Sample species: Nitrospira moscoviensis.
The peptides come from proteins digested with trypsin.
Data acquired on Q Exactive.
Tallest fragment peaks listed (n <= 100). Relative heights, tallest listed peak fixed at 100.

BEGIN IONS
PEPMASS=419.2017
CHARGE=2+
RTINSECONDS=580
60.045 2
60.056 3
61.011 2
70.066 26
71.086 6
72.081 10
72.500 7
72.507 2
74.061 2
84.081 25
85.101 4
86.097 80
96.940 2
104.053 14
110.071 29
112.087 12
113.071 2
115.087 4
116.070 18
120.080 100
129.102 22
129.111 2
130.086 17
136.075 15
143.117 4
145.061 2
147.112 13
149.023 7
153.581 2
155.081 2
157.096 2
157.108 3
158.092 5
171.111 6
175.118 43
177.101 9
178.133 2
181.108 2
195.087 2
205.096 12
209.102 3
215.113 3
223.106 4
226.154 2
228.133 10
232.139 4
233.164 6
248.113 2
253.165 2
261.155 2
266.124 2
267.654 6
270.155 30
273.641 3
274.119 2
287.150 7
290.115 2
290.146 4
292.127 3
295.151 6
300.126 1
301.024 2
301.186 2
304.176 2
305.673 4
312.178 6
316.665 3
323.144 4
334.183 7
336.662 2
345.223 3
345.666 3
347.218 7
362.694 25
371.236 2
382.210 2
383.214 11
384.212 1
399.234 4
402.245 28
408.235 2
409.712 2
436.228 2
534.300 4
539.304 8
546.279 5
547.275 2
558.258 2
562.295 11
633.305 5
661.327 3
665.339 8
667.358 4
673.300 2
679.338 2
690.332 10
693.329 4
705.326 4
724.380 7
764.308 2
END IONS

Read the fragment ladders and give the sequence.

In neutral form, the 2+ precursor at m/z 419.2017 has a mass of 836.389 Da.

The y ions, taken from the C-terminus, build up from water plus a proton (19.018):
y1 175.118: +156.100 = R
y2 312.178: +137.060 = H
y3 383.214: +71.036 = A
y4 546.279: +163.065 = Y
y5 633.305: +87.026 = S
y6 690.332: +57.027 = G
Intact peptide (MH+) less the final y ion: 147.06 = F

b series | from N-terminus | start H+ (1.007):
b2 205.096: +204.089 = perhaps F + G (order unknown)
b3 292.127: +87.031 = S

The match is FGSYAHR (calculated mass 836.393 Da).

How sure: firm, 99%
Peaks accounted for:
  120.080 Imm-F
  175.118 y1
  110.071 Imm-H
  136.075 Imm-Y
  112.087 Imm-R-17
  205.096 b2
  383.214 y3
  690.332 y6
  177.101 a2
  312.178 y2
  295.151 y2-17
  158.092 y1-17
  546.279 y4
  633.305 y5
  323.144 b6-18^2
  273.641 y4^2
  345.666 y6^2
  292.127 b3
  157.108 y1-18
  60.045 Imm-S
  673.300 y6-17
  274.119 b3-18
  336.662 y6-18^2